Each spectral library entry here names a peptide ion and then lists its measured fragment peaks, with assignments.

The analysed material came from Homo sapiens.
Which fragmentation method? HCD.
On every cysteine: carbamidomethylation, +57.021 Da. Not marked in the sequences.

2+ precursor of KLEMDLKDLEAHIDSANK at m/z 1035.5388
147.113[19] [y1]
175.119[23]
261.156[17] [y2]
371.230[15] [b3]
419.225[53] [y4]
516.245[14] [y5-H2O]
534.252[44] [y5]
617.298[43] [b5]
647.333[22] [y6]
700.880[27]
730.376[22] [b6]
784.398[28] [y7]
850.405[28] [y15++]
855.431[31] [y8]
858.473[33] [b7]
905.458[19] [b16++]
914.939[18] [y16++]
915.448[22] [y16++ M+1]
962.471[37] [b17++]
971.487[35] [y17++]
973.498[26] [b8]
984.480[19] [y9]
1026.528[100] [precursor-H2O++]
1049.497[18]
1086.581[17] [b9]
1097.557[33] [y10]
1196.560[14]
1212.588[38] [y11]
1215.633[29] [b10]
1286.685[23] [b11]
1297.708[17]
1310.061[18]
1340.686[29] [y12]
1400.757[17]
1401.754[28]
1453.762[31] [y13]
1536.799[20] [b13]
1568.791[16] [y14]
1651.841[28] [b14]
1699.840[14] [y15]
How sure: almost certain, 99%